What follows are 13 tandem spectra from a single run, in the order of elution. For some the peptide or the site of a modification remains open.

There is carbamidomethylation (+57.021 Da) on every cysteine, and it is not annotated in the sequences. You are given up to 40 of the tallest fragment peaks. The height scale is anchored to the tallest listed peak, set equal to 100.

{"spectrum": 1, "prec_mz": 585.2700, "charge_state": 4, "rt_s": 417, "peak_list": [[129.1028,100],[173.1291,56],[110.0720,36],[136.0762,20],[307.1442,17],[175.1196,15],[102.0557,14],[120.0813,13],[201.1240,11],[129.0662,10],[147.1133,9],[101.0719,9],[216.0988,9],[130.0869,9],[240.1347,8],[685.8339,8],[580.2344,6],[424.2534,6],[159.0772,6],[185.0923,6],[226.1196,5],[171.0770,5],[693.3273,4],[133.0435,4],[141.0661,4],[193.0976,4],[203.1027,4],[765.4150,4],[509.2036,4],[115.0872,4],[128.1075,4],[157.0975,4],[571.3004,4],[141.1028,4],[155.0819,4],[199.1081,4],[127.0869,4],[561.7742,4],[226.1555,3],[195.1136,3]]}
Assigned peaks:
147.1133 → y(1) +K
307.1442 → y(2) +C
509.2036 → y(4) +SD
693.3273 → y(6) +IA
201.1240 → b(2) +SI
129.1028 → y(1)-H2O
130.0869 → y(1)-NH3
173.1291 → a(2)
110.0720 → imm H
133.0435 → imm C(cam)
Sequence: SITNTTVCTKCGGAGHIASDCK (prob. 90%)

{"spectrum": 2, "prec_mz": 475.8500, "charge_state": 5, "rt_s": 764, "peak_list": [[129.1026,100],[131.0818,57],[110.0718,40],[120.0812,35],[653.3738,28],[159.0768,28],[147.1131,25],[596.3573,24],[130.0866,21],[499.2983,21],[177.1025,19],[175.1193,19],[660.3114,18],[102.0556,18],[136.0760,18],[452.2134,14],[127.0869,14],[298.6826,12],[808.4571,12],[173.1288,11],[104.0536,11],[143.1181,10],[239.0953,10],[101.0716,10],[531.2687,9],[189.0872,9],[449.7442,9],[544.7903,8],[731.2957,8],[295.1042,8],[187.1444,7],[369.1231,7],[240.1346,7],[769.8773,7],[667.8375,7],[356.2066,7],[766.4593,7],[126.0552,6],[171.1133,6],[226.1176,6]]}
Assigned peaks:
147.1131 → y(1) +K
544.7903 → y(9) 2+
129.1026 → y(1)-H2O
130.0866 → y(1)-NH3
173.1288 → a(2)
101.0716 → imm Q
102.0556 → imm E
104.0536 → imm M
Sequence: ISAMKEEKEQLSAERQEQIK (prob. 60%); anything else (prob. 40%)

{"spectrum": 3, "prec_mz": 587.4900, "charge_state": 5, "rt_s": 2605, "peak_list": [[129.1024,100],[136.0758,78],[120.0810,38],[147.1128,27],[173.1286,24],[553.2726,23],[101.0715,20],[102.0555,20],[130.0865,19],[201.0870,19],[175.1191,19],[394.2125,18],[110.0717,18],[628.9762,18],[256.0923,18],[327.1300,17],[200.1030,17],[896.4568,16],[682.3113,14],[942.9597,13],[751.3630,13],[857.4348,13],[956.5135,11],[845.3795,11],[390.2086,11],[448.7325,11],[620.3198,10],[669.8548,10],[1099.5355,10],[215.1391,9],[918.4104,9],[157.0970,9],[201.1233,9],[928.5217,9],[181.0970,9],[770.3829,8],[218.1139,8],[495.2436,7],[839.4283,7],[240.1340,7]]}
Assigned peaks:
147.1128 → y(1) +K
394.2125 → y(6) 2+
495.2436 → y(8) 2+ +SD
942.9597 → y(16) 2+
628.9762 → y(16) 3+
1099.5355 → y(19) 2+ +AEI
157.0970 → b(2) +VG
130.0865 → y(1)-NH3
770.3829 → y(6)-NH3
918.4104 → b(8)-H2O
129.1024 → a(2)
200.1030 → internal QA
201.0870 → internal AE
101.0715 → imm Q
102.0555 → imm E
136.0758 → imm Y
Sequence: VGCKYQAEIPDRLVEGESDNRNQQK (prob. 90%)

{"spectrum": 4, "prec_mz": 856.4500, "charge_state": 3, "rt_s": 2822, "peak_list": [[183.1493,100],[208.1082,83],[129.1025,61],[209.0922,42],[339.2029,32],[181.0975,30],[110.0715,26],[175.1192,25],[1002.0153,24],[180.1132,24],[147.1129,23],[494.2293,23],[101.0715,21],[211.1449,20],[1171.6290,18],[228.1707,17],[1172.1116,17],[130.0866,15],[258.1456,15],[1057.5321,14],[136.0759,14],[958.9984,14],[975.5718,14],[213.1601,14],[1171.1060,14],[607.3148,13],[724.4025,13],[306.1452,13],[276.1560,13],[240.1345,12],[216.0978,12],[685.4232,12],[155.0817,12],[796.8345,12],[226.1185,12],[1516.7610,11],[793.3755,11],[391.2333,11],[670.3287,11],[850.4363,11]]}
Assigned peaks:
147.1129 → y(1) +K
276.1560 → y(2) +E
494.2293 → y(4) +SM
607.3148 → y(5) +I
793.3755 → y(7) +GE
1002.0153 → y(19) 2+
1171.1060 → y(22) 2+ +PIQ
226.1185 → b(2) +QP
129.1025 → y(1)-H2O
130.0866 → y(1)-NH3
258.1456 → y(2)-H2O
1057.5321 → y(20)-NH3 2+
208.1082 → b(2)-H2O
209.0922 → b(2)-NH3
306.1452 → b(3)-NH3
101.0715 → a(1)
850.4363 → prec-NH3 3+
183.1493 → internal PI-CO
211.1449 → internal PI
216.0978 → internal QS
339.2029 → internal PIQ
Sequence: QPPIQSTAGAVPVRNEKGEISMEK with an M+1 precursor (prob. 90%)

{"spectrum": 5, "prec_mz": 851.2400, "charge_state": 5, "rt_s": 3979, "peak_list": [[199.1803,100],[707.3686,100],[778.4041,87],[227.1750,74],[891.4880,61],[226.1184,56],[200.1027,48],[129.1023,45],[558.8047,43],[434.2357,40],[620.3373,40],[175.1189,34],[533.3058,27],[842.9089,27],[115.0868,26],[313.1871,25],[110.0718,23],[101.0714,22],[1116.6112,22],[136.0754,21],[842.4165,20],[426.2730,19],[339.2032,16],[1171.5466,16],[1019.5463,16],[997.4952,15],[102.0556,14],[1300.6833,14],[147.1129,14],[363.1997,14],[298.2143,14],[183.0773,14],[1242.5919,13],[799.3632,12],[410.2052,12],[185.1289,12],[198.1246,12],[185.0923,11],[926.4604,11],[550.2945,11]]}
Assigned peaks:
175.1189 → y(1) +R
363.1997 → y(3) +ST
434.2357 → y(4) +A
533.3058 → y(5) +V
620.3373 → y(6) +S
707.3686 → y(7) +S
778.4041 → y(8) +A
891.4880 → y(9) +L
1019.5463 → y(10) +Q
1116.6112 → y(11) +P
558.8047 → y(11) 2+
1300.6833 → y(13) +PS
227.1750 → b(2) +IL
298.2143 → b(3) +A
426.2730 → b(4) +Q
550.2945 → y(11)-NH3 2+
199.1803 → a(2)
185.0923 → internal PS
185.1289 → internal LA
198.1246 → internal PQ-CO
200.1027 → internal AQ
226.1184 → internal PQ
313.1871 → internal LAQ
339.2032 → internal PQL
410.2052 → internal PSPQ
101.0714 → imm Q
102.0556 → imm E
110.0718 → imm H
Sequence: ILAQITGTEHLKESEADNTKKANNSQEPSPQLASSVASTR with an M+1 precursor (prob. 80%); anything else (prob. 20%)

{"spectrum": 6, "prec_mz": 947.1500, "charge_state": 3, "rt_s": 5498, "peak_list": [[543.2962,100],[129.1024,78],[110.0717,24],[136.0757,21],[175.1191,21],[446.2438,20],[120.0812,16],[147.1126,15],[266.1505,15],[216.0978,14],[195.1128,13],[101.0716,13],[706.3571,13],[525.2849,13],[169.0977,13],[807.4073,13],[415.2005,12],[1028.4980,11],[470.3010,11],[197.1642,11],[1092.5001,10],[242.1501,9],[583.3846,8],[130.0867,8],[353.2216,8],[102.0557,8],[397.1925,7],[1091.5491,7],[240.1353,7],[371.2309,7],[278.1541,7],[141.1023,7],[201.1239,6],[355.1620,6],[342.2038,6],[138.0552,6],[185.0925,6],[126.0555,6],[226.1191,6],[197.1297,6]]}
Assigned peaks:
147.1126 → y(1) +K
278.1541 → y(2) +M
446.2438 → y(4) +PA
543.2962 → y(5) +P
706.3571 → y(6) +Y
807.4073 → y(7) +T
1091.5491 → y(10) +GNI
371.2309 → b(3) +KLE
470.3010 → b(4) +V
583.3846 → b(5) +L
129.1024 → y(1)-H2O
130.0867 → y(1)-NH3
353.2216 → b(3)-H2O
141.1023 → internal PA-CO
169.0977 → internal PA
195.1128 → internal PP
216.0978 → internal QS
242.1501 → internal LQ
266.1505 → internal PPA
342.2038 → internal LEV
397.1925 → internal PPAM
101.0716 → imm Q
102.0557 → imm E
136.0757 → imm Y
Sequence: KLEVLQSQKGQESEYGNITYPPAMK with an M+1 precursor (prob. 85%); anything else (prob. 15%)

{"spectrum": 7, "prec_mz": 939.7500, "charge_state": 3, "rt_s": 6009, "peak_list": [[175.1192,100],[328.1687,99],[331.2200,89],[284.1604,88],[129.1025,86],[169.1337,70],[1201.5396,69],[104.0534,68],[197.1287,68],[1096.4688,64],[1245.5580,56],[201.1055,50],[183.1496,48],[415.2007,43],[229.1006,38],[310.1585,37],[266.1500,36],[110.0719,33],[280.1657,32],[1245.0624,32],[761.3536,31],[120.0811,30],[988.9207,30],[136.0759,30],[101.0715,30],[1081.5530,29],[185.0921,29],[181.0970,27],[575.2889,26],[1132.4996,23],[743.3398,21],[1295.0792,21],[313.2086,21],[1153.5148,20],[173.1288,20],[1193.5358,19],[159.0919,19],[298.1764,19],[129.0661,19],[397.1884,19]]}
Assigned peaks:
175.1192 → y(1) +R
331.2200 → y(2) +R
575.2889 → y(4) +ED
761.3536 → y(6) +AD
1132.4996 → y(9) +QQD
988.9207 → y(17) 2+
1096.4688 → y(19) 2+ +SQ
1201.5396 → y(21) 2+ +PI
229.1006 → b(2) +MP
328.1687 → b(3) +V
415.2007 → b(4) +S
313.2086 → y(2)-H2O
743.3398 → y(6)-H2O
310.1585 → b(3)-H2O
397.1884 → b(4)-H2O
201.1055 → a(2)
129.0661 → internal GA
169.1337 → internal PV-CO
185.0921 → internal SP
197.1287 → internal PV
266.1500 → internal PVS-H2O
280.1657 → internal SPI-H2O
284.1604 → internal PVS
298.1764 → internal SPI
101.0715 → imm Q
104.0534 → imm M
159.0919 → imm W
Sequence: MPVSPISQGASWAQEDQQDADEDRR with an M+1 precursor (prob. 55%); MPVSPISQ(+0.98)GASWAQEDQQDADEDRR (prob. 30%)

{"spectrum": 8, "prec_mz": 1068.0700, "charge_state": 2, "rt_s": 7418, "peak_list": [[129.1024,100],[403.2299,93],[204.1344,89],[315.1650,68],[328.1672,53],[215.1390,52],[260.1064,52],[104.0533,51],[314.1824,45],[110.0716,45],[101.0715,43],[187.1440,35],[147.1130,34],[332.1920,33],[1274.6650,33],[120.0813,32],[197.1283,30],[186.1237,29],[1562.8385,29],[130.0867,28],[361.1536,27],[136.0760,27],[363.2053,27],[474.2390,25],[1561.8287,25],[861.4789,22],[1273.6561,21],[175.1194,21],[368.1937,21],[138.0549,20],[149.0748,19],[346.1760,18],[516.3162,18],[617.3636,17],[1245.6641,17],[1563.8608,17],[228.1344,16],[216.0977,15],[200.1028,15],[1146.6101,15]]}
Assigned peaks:
147.1130 → y(1) +K
204.1344 → y(2) +G
332.1920 → y(3) +Q
403.2299 → y(4) +A
516.3162 → y(5) +I
617.3636 → y(6) +T
861.4789 → y(8) +PF
1146.6101 → y(10) +RE
1274.6650 → y(11) +Q
1561.8287 → y(14) +SSL
215.1390 → b(2) +LT
346.1760 → b(3) +M
474.2390 → b(4) +Q
1273.6561 → b(11)
129.1024 → y(1)-H2O
130.0867 → y(1)-NH3
186.1237 → y(2)-H2O
314.1824 → y(3)-H2O
315.1650 → y(3)-NH3
197.1283 → b(2)-H2O
328.1672 → b(3)-H2O
187.1440 → a(2)
1245.6641 → a(11)
200.1028 → internal AQ
228.1344 → internal QV
260.1064 → internal MQ
361.1536 → internal TMQ
101.0715 → imm Q
104.0533 → imm M
120.0813 → imm F
1562.8385 → y(14) M+1
Sequence: LTMQVSSLQREPFTIAQGK with an M+1 precursor (prob. 90%)

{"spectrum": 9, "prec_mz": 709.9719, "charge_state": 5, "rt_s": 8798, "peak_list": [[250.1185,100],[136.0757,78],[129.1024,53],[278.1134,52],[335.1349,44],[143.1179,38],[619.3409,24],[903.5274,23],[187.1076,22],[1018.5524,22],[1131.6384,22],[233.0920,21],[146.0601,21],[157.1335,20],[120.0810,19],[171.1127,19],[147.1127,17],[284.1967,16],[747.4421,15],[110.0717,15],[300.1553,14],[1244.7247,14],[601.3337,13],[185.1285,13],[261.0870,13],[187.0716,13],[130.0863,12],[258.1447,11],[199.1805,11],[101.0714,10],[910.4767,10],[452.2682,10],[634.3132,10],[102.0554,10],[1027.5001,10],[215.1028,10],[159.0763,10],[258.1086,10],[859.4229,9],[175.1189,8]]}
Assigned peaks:
147.1127 → y(1) +K
619.3409 → y(6)
747.4421 → y(7) +K
903.5274 → y(9) +GV
452.2682 → y(9) 2+
1018.5524 → y(10) +D
1131.6384 → y(11) +L
1244.7247 → y(12) +I
278.1134 → b(2) +NY
335.1349 → b(3) +G
129.1024 → y(1)-H2O
130.0863 → y(1)-NH3
258.1447 → y(2)-H2O
601.3337 → y(6)-H2O
261.0870 → b(2)-NH3
250.1185 → a(2)
143.1179 → internal GI-CO
157.1335 → internal LA-CO
159.0763 → internal GT
171.1127 → internal GI
185.1285 → internal LA
187.0716 → internal AD
258.1086 → internal EQ
284.1967 → internal GIL
300.1553 → internal LAD
101.0714 → imm Q
102.0554 → imm E
110.0717 → imm H
136.0757 → imm Y
Sequence: NYGILADATEQVGQHKDAYQVILDGVKGGTKEK (prob. 90%)

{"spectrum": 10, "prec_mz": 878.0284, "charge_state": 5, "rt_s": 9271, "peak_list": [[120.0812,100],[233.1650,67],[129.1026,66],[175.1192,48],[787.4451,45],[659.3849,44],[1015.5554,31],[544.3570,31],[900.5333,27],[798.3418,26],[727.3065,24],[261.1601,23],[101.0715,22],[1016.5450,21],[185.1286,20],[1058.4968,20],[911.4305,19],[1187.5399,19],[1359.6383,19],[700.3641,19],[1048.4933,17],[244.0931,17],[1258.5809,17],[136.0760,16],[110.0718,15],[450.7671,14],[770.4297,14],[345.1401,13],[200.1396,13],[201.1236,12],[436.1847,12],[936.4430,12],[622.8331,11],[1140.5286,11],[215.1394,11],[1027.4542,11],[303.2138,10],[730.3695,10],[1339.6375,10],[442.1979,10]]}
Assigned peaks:
175.1192 → y(1) +R
303.2138 → y(2) +K
544.3570 → y(4) +QL
659.3849 → y(5) +D
787.4451 → y(6) +Q
900.5333 → y(7) +L
450.7671 → y(7) 2+
1015.5554 → y(8) +D
622.8331 → y(10) 2+ +TQ
261.1601 → b(2) +FL
1027.4542 → b(8)
1140.5286 → b(9) +L
1339.6375 → b(11) +QA
200.1396 → y(3)-NH3 2+
233.1650 → a(2)
201.1236 → internal SL
244.0931 → internal QD
345.1401 → internal DTQ
101.0715 → imm Q
110.0718 → imm H
120.0812 → imm F
Sequence: FLEN(+0.98)EHQQLQAKIECLQGDRDLCSLDTQDLQDQLKR (prob. 35%); FLENEHQQ(+0.98)LQAKIECLQGDRDLCSLDTQDLQDQLKR (prob. 25%); FLENEHQ(+0.98)QLQAKIECLQGDRDLCSLDTQDLQDQLKR (prob. 25%)

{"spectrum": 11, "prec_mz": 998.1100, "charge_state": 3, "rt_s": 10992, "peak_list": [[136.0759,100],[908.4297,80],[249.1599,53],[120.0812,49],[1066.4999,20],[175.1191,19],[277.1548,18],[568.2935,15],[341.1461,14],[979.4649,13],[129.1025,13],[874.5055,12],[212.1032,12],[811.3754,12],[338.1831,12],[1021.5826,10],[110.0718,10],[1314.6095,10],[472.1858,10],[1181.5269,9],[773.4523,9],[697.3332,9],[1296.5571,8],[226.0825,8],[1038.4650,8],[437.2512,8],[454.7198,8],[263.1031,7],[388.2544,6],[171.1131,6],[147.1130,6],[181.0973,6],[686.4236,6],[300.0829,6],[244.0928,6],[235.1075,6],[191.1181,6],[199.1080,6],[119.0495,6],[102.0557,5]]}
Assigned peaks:
175.1191 → y(1) +R
338.1831 → y(2) +Y
437.2512 → y(3) +V
568.2935 → y(4) +M
697.3332 → y(5) +E
811.3754 → y(6) +N
908.4297 → y(7) +P
454.7198 → y(7) 2+
979.4649 → y(8) +A
1066.4999 → y(9) +S
1181.5269 → y(10) +D
1296.5571 → y(11) +D
277.1548 → b(2) +YL
1314.6095 → b(10)
249.1599 → a(2)
212.1032 → internal PN
226.0825 → internal EN-H2O
235.1075 → internal YA
244.0928 → internal EN
263.1031 → internal FD
341.1461 → internal PNE
472.1858 → internal PNEM
102.0557 → imm E
120.0812 → imm F
136.0759 → imm Y
Sequence: YLENQTFRFDYAFDDSAPNEMVYR with an M+1 precursor (prob. 70%); YLEN(+0.98)QTFRFDYAFDDSAPNEMVYR (prob. 10%); YLENQ(+0.98)TFRFDYAFDDSAPNEMVYR (prob. 5%)

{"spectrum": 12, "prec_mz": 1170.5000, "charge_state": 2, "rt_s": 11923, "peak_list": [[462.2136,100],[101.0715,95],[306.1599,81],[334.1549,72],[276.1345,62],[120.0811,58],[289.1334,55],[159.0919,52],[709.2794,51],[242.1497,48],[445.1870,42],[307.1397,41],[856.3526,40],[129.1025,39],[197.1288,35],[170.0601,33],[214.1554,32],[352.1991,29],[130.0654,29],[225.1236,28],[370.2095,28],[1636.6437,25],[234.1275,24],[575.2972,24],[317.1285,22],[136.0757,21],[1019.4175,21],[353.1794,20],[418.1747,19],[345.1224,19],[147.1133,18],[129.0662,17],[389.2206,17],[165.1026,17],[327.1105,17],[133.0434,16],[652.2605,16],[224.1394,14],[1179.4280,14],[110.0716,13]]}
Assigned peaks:
147.1133 → y(1) +K
307.1397 → y(2) +C
652.2605 → y(5) +SEE
709.2794 → y(6) +G
856.3526 → y(7) +F
1019.4175 → y(8) +Y
1179.4280 → y(9) +C
1636.6437 → y(13)
334.1549 → b(2) +WF
462.2136 → b(3) +Q
575.2972 → b(4) +L
129.1025 → y(1)-H2O
289.1334 → y(2)-H2O
418.1747 → y(3)-H2O
445.1870 → b(3)-NH3
306.1599 → a(2)
214.1554 → internal QL-CO
242.1497 → internal QL
276.1345 → internal FQ
327.1105 → internal PSC-H2O
345.1224 → internal PSC
370.2095 → internal QLQ
389.2206 → internal FQL
101.0715 → imm Q
120.0811 → imm F
133.0434 → imm C(cam)
136.0757 → imm Y
159.0919 → imm W
Sequence: WFQLQPSCLCYFGSEECK with an M+1 precursor (prob. 90%)

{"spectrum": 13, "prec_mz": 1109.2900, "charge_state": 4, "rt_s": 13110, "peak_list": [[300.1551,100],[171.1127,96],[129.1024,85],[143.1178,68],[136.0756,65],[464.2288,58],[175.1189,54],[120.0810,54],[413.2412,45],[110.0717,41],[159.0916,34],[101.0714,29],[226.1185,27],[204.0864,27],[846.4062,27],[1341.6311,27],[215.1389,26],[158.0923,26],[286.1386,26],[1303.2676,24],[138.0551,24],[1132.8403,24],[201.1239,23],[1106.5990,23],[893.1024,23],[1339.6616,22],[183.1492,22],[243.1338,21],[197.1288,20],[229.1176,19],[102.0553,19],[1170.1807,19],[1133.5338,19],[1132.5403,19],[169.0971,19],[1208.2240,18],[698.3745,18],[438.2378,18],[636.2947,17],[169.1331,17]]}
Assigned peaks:
175.1189 → y(1) +R
464.2288 → y(4) +ASM
846.4062 → y(14) 2+
893.1024 → y(22) 3+
1132.5403 → y(28) 3+
1208.2240 → y(30) 3+ +VQ
1303.2676 → y(33) 3+ +GDI
171.1127 → b(2) +AV
300.1551 → b(3) +E
413.2412 → b(4) +L
698.3745 → b(7) +LGD
158.0923 → y(1)-NH3
143.1178 → a(2)
201.1239 → internal SL
215.1389 → internal EL-CO
229.1176 → internal VE
243.1338 → internal EL
286.1386 → internal LGD
101.0714 → imm Q
102.0553 → imm E
Sequence: AVELLGDIVQNCSLEDSQIEKERDVILREMQENDASMR with an M+1 precursor (prob. 60%); AVELLGDIVQNCSLEDSQ(+0.98)IEKERDVILREMQENDASMR (prob. 10%); AVELLGDIVQN(+0.98)CSLEDSQIEKERDVILREMQENDASMR (prob. 5%); anything else (prob. 25%)

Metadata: Sample origin: Homo sapiens. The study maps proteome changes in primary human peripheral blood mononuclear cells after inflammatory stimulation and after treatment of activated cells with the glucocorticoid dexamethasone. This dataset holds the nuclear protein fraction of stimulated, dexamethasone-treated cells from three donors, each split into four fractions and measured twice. Conditions of this sample: material: peripheral blood mononuclear cells; treatment: inflammatory stimulation plus dexamethasone; extract: nuclear proteins; method: Q Exactive LC-MS/MS. The protein sample was treated with trypsin for digestion. Fragmentation technique: HCD.